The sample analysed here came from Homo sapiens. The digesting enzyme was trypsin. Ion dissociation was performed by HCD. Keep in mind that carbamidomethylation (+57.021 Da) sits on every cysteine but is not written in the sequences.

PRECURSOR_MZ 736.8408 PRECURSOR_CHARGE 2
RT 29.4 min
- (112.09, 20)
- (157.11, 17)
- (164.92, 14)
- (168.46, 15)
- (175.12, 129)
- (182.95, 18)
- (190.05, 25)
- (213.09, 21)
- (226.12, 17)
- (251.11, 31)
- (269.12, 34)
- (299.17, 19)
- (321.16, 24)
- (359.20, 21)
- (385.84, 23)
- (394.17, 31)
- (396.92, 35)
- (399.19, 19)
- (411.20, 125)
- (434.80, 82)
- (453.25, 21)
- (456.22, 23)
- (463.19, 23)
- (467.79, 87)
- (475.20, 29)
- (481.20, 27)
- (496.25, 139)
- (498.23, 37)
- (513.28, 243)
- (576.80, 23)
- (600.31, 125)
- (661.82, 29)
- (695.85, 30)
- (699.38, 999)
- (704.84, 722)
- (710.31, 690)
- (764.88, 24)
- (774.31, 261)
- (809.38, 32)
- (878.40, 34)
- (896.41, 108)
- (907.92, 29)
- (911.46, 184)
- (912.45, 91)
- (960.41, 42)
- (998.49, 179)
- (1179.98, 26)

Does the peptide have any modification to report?
Yes. Mods: acetylation on the N-terminus and oxidation on M1.

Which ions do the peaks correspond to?
699.38: y7
704.84: precursor-CH4SO^2+
710.31: b6-CH4SO
774.31: b6
513.28: y5
911.46: y9
998.49: y10
496.25: y5-NH3
175.12: y1
411.20: b3-CH4SO
600.31: y6
896.41: b8-CH4SO
960.41: b8
498.23: b4-CH4SO
809.38: b7-CH4SO
475.20: b3
190.05: b1
456.22: internal RSPD
213.09: internal PD
359.20: y3
112.09: imm(R-NH3)
157.11: y1-H2O

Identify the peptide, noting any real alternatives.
{"[+42.0106]-M[+15.9949]ERSPDVSPGPSR": 0.99}

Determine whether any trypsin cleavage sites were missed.
1 missed, following R3.